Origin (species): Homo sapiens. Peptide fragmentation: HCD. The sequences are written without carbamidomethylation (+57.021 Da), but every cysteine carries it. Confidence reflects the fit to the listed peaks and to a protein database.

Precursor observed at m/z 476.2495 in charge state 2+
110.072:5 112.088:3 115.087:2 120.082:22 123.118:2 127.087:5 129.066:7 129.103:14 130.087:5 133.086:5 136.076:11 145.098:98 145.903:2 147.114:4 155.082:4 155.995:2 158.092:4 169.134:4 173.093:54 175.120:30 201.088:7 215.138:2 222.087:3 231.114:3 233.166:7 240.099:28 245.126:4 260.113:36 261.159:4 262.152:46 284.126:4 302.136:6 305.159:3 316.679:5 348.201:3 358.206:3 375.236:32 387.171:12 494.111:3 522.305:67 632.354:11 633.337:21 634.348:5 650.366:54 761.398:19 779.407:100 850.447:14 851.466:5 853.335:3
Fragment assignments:
779.407,y6
145.098,a2
522.305,y4
650.366,y5
173.093,b2
262.152,y2
375.236,y3
175.120,y1
120.082,imm. F
633.337,y5-17
761.398,y6-18
850.447,y7
632.354,y5-18
201.088,int AE
233.166,int FL-28
302.136,b3
316.679,y5-18^2+
245.126,y2-17
284.126,b3-18
158.092,y1-17
261.159,int FL
155.082,b2-18
112.088,imm. R-17
358.206,y3-17
Leading candidate: TAEQFLSR, probability 99%
PTMs: none; Mass error: +2.4 ppm; Share of listed intensity explained: 78%; Measured neutral mass: 950.484 Da